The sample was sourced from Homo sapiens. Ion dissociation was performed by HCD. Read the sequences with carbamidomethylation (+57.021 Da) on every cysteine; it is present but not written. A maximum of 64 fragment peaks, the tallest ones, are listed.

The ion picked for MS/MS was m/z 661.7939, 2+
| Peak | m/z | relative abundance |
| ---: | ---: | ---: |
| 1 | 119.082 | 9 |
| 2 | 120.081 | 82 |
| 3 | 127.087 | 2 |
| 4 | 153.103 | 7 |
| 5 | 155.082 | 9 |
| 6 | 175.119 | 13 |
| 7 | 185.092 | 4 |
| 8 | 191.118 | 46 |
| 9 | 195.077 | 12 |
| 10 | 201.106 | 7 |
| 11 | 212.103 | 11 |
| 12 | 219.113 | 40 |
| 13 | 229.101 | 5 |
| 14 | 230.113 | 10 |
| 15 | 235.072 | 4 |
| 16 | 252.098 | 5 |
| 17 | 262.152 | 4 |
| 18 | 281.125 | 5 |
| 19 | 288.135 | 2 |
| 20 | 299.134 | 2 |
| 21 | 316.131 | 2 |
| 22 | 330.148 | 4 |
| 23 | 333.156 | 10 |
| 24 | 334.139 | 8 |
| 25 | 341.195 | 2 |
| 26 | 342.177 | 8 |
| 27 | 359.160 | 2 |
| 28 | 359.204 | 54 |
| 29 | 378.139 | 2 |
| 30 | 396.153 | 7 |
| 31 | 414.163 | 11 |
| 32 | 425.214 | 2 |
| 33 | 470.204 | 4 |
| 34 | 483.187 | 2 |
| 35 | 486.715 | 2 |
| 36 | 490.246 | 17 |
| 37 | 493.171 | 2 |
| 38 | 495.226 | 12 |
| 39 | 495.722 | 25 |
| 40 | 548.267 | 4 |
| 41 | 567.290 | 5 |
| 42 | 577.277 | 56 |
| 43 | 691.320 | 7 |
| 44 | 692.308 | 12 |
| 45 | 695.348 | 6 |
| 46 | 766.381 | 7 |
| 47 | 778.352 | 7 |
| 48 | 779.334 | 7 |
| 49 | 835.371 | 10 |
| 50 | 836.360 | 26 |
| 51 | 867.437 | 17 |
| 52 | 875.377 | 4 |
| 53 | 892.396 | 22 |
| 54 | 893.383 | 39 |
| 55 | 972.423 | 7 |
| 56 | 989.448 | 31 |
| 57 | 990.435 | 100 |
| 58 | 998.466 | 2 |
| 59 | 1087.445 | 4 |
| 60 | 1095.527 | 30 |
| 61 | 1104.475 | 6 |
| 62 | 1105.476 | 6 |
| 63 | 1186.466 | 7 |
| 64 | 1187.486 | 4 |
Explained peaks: 990.44: y10+, 120.08: immonium F, 577.28: y5+, 359.20: y3+, 191.12: a2+, 219.11: b2+, 893.38: y9+, 836.36: y8+, 495.72: y10++, 490.25: y4+, 175.12: y1+, 692.31: y6+, 212.10: int NP, 414.16: int PGGSN[Deamidated], 333.16: b3+, 155.08: int PG, 342.18: y3-NH3+, 972.42: y10-H2O+, 201.11: b2-H2O+, 779.33: y7+, 1105.48: y11+ isotope, 1104.48: y11+, 229.10: int MP, 262.15: y2+, 185.09: int PS, 470.20: b5-NH3+, 1087.45: y11-NH3+, 875.38: y9-H2O+, 316.13: b3-NH3+, 486.72: y10-H2O++, 127.09: int PG-CO, 299.13: int PGGS, 341.20: y3-H2O+
Suggested sequence: FANPGGSN[Deamidated]SMPSR (confidence 98%)
Modified residues: deamidation on N8; Molecular formula: C54H83N17O20S; Theoretical neutral mass: 1321.5721 Da; Backbone bonds with an ion: 11 of 12; Source protein: Protein Smaug homolog 1 (SAMD4A, Q9UPU9); Residues: 643-655; Taxon: Homo sapiens; Measured neutral mass: 1321.573 Da; Order not shown by the fragments: F1-A2